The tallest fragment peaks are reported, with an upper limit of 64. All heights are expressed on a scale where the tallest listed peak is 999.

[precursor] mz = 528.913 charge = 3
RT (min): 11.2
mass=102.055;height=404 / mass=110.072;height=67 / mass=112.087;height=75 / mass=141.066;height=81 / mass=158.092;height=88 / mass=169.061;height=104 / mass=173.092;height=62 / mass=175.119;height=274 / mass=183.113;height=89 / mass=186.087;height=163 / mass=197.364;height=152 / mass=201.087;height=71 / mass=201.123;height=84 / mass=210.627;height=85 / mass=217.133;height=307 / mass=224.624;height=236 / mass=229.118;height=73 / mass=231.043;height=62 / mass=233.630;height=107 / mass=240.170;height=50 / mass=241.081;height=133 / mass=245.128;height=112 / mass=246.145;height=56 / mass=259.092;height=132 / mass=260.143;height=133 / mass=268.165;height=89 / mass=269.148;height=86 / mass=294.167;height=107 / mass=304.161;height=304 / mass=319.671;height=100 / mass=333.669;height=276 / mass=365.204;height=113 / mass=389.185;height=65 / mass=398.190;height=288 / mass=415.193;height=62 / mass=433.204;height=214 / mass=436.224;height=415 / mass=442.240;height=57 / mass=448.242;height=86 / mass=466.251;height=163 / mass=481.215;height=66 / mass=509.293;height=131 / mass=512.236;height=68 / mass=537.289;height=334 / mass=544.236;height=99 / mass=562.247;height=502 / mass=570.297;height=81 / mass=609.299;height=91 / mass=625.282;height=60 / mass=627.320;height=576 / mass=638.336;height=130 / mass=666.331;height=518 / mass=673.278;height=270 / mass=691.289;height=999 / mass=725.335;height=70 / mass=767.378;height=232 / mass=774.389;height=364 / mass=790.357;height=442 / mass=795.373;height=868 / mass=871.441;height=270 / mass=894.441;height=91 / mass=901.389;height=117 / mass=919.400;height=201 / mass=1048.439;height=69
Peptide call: RHATAEEVEEEER
Est. probability: 99%
Modifications: none; Formula: C63H101N21O27; Intensity explained: 71%; Bond coverage: 11 of 12; Protein: Ribosome biogenesis protein BRX1 homolog (BRIX1, Q8TDN6); Protein positions: 32-44; Precursor neutral mass: 1583.717 Da
Fragment ions: 102.055 = imm. E, 110.072 = imm. H, 112.087 = imm. R-NH3, 158.092 = y1-NH3, 173.092 = int AT, 175.119 = y1, 201.087 = int AE, 201.123 = int EV-CO, 224.624 = b4-H2O²⁺, 229.118 = int EV, 233.630 = b4²⁺, 241.081 = int EE-H2O, 259.092 = int EE, 260.143 = b5-H2O²⁺, 269.148 = b5²⁺, 294.167 = b2, 304.161 = y2, 333.669 = b6²⁺, 365.204 = b3, 389.185 = b7-H2O²⁺, 398.190 = b7²⁺, 415.193 = y3-H2O, 433.204 = y3, 448.242 = b4-H2O, 466.251 = b4, 509.293 = a5, 537.289 = b5, 544.236 = y4-H2O, 562.247 = y4, 638.336 = a6, 666.331 = b6, 673.278 = y5-H2O, 691.289 = y5, 767.378 = a7, 790.357 = y6, 795.373 = b7, 894.441 = b8, 901.389 = y7-H2O, 919.400 = y7, 1048.439 = y8

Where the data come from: Sample organism: Homo sapiens. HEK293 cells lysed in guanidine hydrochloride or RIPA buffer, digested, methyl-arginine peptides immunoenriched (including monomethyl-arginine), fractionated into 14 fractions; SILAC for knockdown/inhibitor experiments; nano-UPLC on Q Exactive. Recorded for this sample: strain: HEK293; material: cells; extract: total proteome; method: SILAC labelling; fraction: 04. Digestion of the proteins employed trypsin. Peptide fragmentation: HCD.